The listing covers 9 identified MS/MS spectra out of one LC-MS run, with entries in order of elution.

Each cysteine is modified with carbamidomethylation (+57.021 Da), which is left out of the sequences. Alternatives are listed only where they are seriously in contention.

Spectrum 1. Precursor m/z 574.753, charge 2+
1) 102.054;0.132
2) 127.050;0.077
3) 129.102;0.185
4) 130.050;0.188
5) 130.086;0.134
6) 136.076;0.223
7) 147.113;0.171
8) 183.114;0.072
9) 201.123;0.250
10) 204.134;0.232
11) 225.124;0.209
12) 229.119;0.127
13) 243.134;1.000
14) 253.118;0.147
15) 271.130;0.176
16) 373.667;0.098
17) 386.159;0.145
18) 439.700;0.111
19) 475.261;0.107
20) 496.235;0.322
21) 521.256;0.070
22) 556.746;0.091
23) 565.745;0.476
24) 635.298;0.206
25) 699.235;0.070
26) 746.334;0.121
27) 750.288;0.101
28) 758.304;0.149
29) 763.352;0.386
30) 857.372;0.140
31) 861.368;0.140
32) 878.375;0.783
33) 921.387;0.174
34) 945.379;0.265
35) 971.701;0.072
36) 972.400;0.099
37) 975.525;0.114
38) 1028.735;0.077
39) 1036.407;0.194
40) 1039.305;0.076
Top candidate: (+42.01)-DLDQCRDGK (confidence 0.99)
Annotation:
147.113: y1+
204.134: y2+
475.261: y4+
635.298: y5+
763.352: y6+
878.375: y7+
439.700: y7++
496.235: y8++
271.130: b2+
386.159: b3+
945.379: b7+
129.102: y1-H2O+
130.086: y1-NH3+
746.334: y6-NH3+
373.667: y6-NH3++
861.368: y7-NH3+
253.118: b2-H2O+
130.050: a1+
243.134: a2+
565.745: precursor-H2O++
201.123: int. LD-CO
229.119: int. LD

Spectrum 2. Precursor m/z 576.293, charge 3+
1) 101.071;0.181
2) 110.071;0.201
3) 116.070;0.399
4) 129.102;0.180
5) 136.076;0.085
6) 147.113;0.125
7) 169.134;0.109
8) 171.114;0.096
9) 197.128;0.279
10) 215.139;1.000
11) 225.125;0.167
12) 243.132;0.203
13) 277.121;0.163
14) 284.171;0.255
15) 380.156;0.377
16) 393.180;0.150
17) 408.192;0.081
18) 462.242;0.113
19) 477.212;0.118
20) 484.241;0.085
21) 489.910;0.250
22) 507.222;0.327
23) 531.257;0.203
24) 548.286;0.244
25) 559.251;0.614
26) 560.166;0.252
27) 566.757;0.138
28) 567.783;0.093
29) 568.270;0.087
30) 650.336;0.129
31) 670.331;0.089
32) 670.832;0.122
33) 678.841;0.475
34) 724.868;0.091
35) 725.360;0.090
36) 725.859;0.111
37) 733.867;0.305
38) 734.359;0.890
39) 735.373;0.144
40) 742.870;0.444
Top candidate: (+42.01)-TVQGSGHQEHINIHK (confidence 0.90)
Annotation:
147.113: y1+
284.171: y2+
650.336: y11++
678.841: y12++
742.870: y13++
243.132: b2+
129.102: y1-H2O+
670.331: y12-NH3++
733.867: y13-H2O++
734.359: y13-NH3++
225.125: b2-H2O+
116.070: a1+
215.139: a2+
101.071: imm. Q
110.071: imm. H
670.832: y12-NH3++ iso1

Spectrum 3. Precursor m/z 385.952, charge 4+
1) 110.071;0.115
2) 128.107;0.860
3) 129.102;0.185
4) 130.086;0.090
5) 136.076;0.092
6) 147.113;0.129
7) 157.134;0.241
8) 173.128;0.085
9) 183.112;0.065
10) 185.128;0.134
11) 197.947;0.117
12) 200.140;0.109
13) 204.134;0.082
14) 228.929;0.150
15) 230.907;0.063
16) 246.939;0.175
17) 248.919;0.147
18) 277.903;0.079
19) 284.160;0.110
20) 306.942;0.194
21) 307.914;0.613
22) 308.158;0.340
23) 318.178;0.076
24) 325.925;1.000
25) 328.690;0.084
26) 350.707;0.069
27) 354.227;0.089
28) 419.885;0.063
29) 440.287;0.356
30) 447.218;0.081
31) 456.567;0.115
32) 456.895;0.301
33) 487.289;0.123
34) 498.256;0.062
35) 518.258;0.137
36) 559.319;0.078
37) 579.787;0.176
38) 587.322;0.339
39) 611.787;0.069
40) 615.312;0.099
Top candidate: (+42.01)-IQVYSRHPAENGK (confidence 0.99)
Annotation:
147.113: y1+
204.134: y2+
318.178: y3+
447.218: y4+
518.258: y5+
615.312: y6+
308.158: y6++
498.256: y9++
579.787: y10++
419.885: y11+++
284.160: b2+
129.102: y1-H2O+
130.086: y1-NH3+
128.107: a1+
110.071: imm. H
136.076: imm. Y

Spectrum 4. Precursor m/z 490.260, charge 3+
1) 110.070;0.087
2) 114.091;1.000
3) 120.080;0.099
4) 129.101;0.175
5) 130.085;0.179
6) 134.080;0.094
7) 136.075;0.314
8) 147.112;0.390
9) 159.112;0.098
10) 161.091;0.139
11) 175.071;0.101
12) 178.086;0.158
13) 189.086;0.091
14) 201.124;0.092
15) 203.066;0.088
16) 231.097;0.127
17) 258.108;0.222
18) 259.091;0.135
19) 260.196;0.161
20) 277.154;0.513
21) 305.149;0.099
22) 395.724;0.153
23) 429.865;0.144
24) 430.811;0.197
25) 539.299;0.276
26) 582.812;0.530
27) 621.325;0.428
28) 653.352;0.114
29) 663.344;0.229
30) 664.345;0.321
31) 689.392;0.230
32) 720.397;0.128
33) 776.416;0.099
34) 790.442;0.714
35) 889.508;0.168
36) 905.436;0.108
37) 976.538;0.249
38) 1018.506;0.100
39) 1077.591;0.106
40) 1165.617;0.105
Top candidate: (+42.01)-VYSTSVTGSREIK (confidence 0.99)
Annotation:
147.112: y1+
260.196: y2+
689.392: y6+
790.442: y7+
395.724: y7++
889.508: y8+
976.538: y9+
1077.591: y10+
539.299: y10++
582.812: y11++
664.345: y12++
305.149: b2+
129.101: y1-H2O+
130.085: y1-NH3+
114.091: a1+
277.154: a2+
161.091: int. ST-CO
189.086: int. ST
201.124: int. VT
136.075: imm. Y

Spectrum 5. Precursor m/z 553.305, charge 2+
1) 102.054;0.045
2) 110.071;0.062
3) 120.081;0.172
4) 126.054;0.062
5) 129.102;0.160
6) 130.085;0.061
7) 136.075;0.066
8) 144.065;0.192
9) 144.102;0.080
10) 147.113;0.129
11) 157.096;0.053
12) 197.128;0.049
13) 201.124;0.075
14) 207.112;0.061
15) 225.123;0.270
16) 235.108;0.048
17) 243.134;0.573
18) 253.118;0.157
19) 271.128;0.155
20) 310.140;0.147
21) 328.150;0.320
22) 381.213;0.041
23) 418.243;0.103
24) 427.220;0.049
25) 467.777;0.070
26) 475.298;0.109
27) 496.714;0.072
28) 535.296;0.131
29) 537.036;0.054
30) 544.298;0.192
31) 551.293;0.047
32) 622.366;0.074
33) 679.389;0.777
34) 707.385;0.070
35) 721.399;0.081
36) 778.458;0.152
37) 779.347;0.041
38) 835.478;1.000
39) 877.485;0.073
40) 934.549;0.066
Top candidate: (+42.01)-EVGVGFATRK (confidence 0.99)
Annotation:
147.113: y1+
475.298: y4+
622.366: y5+
679.389: y6+
778.458: y7+
835.478: y8+
418.243: y8++
934.549: y9+
467.777: y9++
271.128: b2+
328.150: b3+
427.220: b4+
129.102: y1-H2O+
130.085: y1-NH3+
253.118: b2-H2O+
310.140: b3-H2O+
144.065: a1+
243.134: a2+
544.298: precursor-H2O++
157.096: int. VG
102.054: imm. E
120.081: imm. F

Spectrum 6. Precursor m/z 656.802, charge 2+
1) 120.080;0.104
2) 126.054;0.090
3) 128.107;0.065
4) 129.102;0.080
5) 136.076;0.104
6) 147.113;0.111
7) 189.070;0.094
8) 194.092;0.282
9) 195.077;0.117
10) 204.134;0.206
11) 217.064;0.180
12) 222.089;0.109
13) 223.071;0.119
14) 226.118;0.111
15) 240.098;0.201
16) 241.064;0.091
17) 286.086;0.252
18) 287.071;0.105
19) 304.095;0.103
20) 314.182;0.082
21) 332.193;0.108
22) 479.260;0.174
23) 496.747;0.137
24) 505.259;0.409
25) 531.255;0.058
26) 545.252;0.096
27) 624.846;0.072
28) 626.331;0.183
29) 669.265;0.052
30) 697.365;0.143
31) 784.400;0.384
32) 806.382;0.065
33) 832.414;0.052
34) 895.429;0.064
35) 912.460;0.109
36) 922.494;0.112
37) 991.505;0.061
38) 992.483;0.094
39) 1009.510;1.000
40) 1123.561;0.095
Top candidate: (+42.01)-M(+15.99)NPQSAFFQGK (confidence 0.99)
Annotation:
147.113: y1+
204.134: y2+
332.193: y3+
479.260: y4+
626.331: y5+
697.365: y6+
784.400: y7+
912.460: y8+
1009.510: y9+
505.259: y9++
1123.561: y10+
304.095: b2+
129.102: y1-H2O+
314.182: y3-H2O+
895.429: y8-NH3+
991.505: y9-H2O+
992.483: y9-NH3+
496.747: y9-NH3++
240.098: b2-CH4SO+
286.086: b2-H2O+
287.071: b2-NH3+
669.265: b6-H2O+
226.118: int. PQ
531.255: int. PQSAF
120.080: imm. F

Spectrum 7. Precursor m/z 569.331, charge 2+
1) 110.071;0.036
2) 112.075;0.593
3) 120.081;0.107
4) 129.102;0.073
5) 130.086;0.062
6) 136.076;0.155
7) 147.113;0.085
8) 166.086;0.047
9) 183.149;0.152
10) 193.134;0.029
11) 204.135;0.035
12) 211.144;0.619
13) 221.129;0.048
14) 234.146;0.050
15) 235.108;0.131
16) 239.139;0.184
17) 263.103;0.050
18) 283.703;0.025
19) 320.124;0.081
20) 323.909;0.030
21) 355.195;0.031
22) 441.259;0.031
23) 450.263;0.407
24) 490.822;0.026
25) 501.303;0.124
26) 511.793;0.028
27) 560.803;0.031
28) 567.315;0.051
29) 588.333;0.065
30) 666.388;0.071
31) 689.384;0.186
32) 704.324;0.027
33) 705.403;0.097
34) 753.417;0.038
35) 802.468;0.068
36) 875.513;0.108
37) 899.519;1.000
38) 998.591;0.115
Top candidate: (+42.01)-PVPITSPAVSK (confidence 0.99)
Annotation:
147.113: y1+
234.146: y2+
501.303: y5+
588.333: y6+
689.384: y7+
802.468: y8+
899.519: y9+
450.263: y9++
998.591: y10+
239.139: b2+
129.102: y1-H2O+
130.086: y1-NH3+
441.259: y9-H2O++
221.129: b2-H2O+
112.075: a1+
211.144: a2+
355.195: int. SPAV
567.315: int. PITSPA

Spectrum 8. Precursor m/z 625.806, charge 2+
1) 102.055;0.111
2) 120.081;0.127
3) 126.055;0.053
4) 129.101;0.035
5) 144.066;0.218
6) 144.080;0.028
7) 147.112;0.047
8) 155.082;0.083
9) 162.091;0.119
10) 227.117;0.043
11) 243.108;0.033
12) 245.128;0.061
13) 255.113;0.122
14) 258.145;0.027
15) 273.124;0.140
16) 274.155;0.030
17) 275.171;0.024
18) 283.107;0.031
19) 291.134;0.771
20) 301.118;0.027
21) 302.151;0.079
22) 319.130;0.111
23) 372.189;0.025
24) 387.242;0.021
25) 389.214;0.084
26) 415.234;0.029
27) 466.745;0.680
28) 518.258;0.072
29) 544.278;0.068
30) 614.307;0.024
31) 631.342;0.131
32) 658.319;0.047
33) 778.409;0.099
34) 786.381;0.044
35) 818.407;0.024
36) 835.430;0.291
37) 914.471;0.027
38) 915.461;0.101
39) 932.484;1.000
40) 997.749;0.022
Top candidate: (+42.01)-EFPGFLENQK (confidence 0.99)
Annotation:
147.112: y1+
275.171: y2+
389.214: y3+
518.258: y4+
631.342: y5+
778.409: y6+
835.430: y7+
932.484: y8+
466.745: y8++
319.130: b2+
129.101: y1-H2O+
258.145: y2-NH3+
372.189: y3-NH3+
818.407: y7-NH3+
914.471: y8-H2O+
915.461: y8-NH3+
301.118: b2-H2O+
144.066: a1+
291.134: a2+
155.082: int. PG
243.108: int. NQ
245.128: int. FP
302.151: int. FPG
415.234: int. PGFL
544.278: int. PGFLE
658.319: int. PGFLEN
102.055: imm. E
120.081: imm. F

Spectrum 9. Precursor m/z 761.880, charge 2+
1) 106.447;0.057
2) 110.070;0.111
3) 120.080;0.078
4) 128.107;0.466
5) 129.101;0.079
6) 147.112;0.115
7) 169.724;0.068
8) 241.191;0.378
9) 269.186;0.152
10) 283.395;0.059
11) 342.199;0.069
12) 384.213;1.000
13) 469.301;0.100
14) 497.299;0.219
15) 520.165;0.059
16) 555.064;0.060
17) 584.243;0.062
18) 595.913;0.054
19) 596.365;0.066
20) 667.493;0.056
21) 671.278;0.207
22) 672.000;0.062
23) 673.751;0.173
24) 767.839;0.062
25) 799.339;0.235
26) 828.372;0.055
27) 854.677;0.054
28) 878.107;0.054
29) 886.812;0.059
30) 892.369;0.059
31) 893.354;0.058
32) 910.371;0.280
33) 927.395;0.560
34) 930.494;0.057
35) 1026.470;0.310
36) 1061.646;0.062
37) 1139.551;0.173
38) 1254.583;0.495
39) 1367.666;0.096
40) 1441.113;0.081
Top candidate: (+42.01)-LLDLVQQSCNYK (confidence 0.99)
Annotation:
147.112: y1+
584.243: y4+
671.278: y5+
799.339: y6+
927.395: y7+
1026.470: y8+
1139.551: y9+
1254.583: y10+
1367.666: y11+
269.186: b2+
384.213: b3+
497.299: b4+
596.365: b5+
129.101: y1-H2O+
910.371: y7-NH3+
128.107: a1+
241.191: a2+
469.301: a4+
342.199: int. LDL

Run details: This sample is of Homo sapiens origin. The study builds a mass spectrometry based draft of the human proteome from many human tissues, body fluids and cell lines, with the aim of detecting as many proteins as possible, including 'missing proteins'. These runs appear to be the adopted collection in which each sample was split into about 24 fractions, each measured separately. Proteolysis was carried out with trypsin. Fragmentation was carried out by HCD.